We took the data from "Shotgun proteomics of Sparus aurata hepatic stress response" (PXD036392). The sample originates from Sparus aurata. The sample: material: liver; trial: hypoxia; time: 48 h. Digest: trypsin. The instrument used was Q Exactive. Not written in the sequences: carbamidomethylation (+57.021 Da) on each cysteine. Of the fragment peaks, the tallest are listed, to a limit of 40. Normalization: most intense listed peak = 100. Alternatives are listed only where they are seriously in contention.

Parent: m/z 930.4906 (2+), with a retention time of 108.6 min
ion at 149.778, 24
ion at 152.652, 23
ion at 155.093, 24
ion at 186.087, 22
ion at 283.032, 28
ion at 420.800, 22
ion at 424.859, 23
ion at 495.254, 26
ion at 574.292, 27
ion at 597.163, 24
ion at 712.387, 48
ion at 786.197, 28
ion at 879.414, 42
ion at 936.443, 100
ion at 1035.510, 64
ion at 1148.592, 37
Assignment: LLDEAGLLVGPGTEYGQK
Estimated confidence: high
PTMs: none | Molecular formula: C83H134N20O28 | Calculated monoisotopic mass: 1858.9676 Da | Bonds covered: 5 of 17 | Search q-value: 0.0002 | Taxon: Sparus aurata
Identified fragments:
int GQ 186.087
y4 495.254
b7 712.387
y8 879.414
y9 936.443
y10 1035.510
y11 1148.592